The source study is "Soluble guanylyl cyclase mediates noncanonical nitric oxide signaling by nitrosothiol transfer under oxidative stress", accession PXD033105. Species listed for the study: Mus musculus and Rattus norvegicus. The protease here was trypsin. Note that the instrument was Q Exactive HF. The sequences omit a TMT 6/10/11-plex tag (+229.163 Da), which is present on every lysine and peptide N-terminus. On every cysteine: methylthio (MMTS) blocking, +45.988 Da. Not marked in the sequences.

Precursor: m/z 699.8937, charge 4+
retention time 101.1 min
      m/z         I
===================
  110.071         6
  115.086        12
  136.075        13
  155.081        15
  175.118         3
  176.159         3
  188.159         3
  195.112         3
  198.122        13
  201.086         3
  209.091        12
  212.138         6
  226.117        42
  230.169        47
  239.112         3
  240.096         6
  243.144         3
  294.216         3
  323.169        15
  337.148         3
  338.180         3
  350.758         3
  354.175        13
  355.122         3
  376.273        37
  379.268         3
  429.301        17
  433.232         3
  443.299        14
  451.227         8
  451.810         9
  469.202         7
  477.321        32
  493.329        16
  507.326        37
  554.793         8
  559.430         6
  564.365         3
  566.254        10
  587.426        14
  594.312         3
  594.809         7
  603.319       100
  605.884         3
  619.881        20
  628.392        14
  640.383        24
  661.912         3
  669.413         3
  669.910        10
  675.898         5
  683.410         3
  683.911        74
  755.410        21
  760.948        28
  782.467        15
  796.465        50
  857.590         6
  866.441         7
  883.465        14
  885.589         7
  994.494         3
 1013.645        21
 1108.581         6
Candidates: {"KIGQQPQQPGAPPQQDYTK": "99%"}
Modifications: only the fixed ones; Precursor error: -2.9 ppm; Bonds covered: 15 of 18; Precursor neutral mass: 2795.546 Da; Order not fixed by the main ion series: P6-Q7, P9-G10, P13-Q14
Identified fragments:
y1: 376.273
y2: 477.321
y3: 640.383
y4: 755.410
y5: 883.465
y7: 1108.581
y7^2+: 554.793
y8^2+: 603.319
b1: 587.426
b1^2+: 294.216
b2^2+: 350.758
b3^2+: 379.268
b4: 885.589
b4^2+: 443.299
b5: 1013.645
b5^2+: 507.326
b7^2+: 619.881
b8^2+: 683.911
b10^2+: 760.948
b11^2+: 796.465
y5-NH3: 866.441
y5-H2O^2+: 433.232
y6-NH3: 994.494
y8-H2O^2+: 594.312
y8-NH3^2+: 594.809
a1: 559.430
a4: 857.590
int PG: 155.081
int PP: 195.112
int QP-CO: 198.122
int QP: 226.117
int PPQ: 323.169
int QQP: 354.175
int PQQP: 451.227
int PQQD: 469.202
int PPQQD: 566.254
Imm-Y: 136.075
intact tag: 230.169